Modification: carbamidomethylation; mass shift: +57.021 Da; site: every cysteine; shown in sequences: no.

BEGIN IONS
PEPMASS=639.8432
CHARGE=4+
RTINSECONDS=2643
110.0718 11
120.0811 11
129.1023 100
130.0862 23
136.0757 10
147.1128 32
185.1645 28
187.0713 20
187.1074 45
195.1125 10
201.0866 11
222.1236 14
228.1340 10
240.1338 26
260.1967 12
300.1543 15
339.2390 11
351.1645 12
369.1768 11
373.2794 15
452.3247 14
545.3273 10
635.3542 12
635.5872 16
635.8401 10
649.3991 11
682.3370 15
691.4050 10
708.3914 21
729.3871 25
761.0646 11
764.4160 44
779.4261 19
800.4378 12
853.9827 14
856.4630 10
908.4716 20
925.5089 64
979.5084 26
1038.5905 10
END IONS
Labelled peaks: 147.1128 (y1 +K), 260.1967 (y2 +L), 373.2794 (y3 +L), 800.4378 (y13^2), 129.1023 (y1-H2O), 130.0862 (y1-NH3), 691.4050 (y11-H2O^2), 856.4630 (y14-NH3^2), 240.1338 (b2-H2O), 369.1768 (b3-H2O), 682.3370 (b6-H2O), 635.3542 (p-H2O^4), 635.5872 (p-NH3^4), 110.0718 (imm(H)), 120.0811 (imm(F)), 635.8401 (p-NH3^4 iso1)
Ranking:
#1 EKEAELKEAEKELHEKFDLLK | 60%

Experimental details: Taxonomy: Homo sapiens. The sample was digested using trypsin. Tandem mass spectra were obtained by HCD.